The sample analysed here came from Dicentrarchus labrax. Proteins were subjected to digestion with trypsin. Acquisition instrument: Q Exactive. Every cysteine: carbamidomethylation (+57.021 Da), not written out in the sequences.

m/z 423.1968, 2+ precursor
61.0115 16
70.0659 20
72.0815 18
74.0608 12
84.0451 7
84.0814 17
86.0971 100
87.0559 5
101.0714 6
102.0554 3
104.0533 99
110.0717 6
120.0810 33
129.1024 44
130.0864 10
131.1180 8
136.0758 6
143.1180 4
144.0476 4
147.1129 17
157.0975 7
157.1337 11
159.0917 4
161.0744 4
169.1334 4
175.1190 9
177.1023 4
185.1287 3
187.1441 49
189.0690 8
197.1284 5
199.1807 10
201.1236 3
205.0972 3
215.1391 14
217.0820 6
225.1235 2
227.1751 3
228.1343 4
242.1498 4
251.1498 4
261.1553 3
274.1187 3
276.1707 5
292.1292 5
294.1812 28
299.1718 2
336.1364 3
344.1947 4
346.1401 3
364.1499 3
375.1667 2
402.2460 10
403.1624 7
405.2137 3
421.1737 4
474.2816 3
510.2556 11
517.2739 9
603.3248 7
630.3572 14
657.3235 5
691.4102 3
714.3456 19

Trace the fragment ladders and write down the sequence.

The precursor m/z of 423.1968 at charge 2+ translates to a neutral mass of 844.379 Da.

The y series is read from the C-terminus and starts from water plus a proton (19.018):
y1 147.1129: +128.0951 = K
y2 294.1812: +147.0683 = F
y4 510.2556: +216.0744 = a mass that would fit D + T, or E + S
y5 657.3235: +147.0679 = F
y6 714.3456: +57.0221 = G
MH+ - last y ion: 131.04 = M

The b ladder begins at 1.007 (a proton) and is read from the N-terminus:
b2 189.0690: +188.0617 = a mass that would fit G + M, or S + T
b3 336.1364: +147.0674 = F

Putting the steps together: MGF<gap 216.0744>FK. This is not a full sequence.

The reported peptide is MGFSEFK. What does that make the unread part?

SE weighs 216.075, for the gap of 216.0744.
Total: 844.379 Da calculated, 844.379 Da from the precursor.

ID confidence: 99%
Peak assignments:
Imm-E-H2O 84.0451
Imm-K-NH3 84.0814
Imm-E 102.0554
Imm-M 104.0533
Imm-F 120.0810
y1-H2O 129.1024
y1-NH3 130.0864
y1 147.1129
a2 161.0744
b2 189.0690
GFS-H2O internal 274.1187
y2-H2O 276.1707
GFS internal 292.1292
y2 294.1812
b3 336.1364
FSE-H2O internal 346.1401
FSE internal 364.1499
y3-H2O 405.2137
GFSE internal 421.1737
y4 510.2556
y5 657.3235
y6 714.3456